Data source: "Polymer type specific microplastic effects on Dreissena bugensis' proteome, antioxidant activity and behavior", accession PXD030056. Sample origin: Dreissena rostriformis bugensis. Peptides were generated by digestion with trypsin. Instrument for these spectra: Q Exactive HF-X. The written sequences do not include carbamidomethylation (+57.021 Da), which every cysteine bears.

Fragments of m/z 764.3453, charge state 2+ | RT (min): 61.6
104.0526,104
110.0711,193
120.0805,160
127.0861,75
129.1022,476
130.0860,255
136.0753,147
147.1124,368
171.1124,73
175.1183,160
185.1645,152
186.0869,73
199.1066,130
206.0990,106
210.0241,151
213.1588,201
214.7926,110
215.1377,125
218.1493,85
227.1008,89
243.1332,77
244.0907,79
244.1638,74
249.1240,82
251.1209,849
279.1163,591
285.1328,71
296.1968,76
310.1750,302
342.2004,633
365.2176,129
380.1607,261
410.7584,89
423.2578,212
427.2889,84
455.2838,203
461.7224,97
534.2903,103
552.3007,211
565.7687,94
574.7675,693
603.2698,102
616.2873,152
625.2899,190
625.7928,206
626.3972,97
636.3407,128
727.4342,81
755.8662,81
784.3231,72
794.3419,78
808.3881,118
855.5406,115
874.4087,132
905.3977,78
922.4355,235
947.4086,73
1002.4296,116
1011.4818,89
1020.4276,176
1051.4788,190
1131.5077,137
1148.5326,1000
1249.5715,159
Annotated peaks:
| m/z | ion |
|---|---|
| 104.0526 | immonium M |
| 120.0805 | immonium F |
| 129.1022 | y1-H2O |
| 130.0860 | y1-NH3 |
| 147.1124 | y1 |
| 171.1124 | internal TP-CO |
| 199.1066 | internal TP |
| 218.1493 | y2 |
| 227.1008 | internal PE |
| 244.0907 | internal EN |
| 249.1240 | internal FT |
| 251.1209 | a2 |
| 279.1163 | b2 |
| 365.2176 | y3 |
| 380.1607 | b3 |
| 461.7224 | y8^2 |
| 565.7687 | y10-H2O^2 |
| 574.7675 | y10^2 |
| 616.2873 | y11-H2O^2 |
| 625.2899 | y11^2 |
| 625.7928 | y11^2 M+1 |
| 636.3407 | y5 |
| 808.3881 | y7 |
| 905.3977 | y8-NH3 |
| 922.4355 | y8 |
| 1051.4788 | y9 |
| 1131.5077 | y10-NH3 |
| 1148.5326 | y10 |
| 1249.5715 | y11 |
First choice: MFTPENGDRDFAK
Assignment confidence: very strong
Next best: none in contention
Mass error: -4.1 ppm
Bonds covered: 9 of 12
Observed mass: 1526.676 Da
Order taken from the database: M1-F2, G7-D8, R9-D10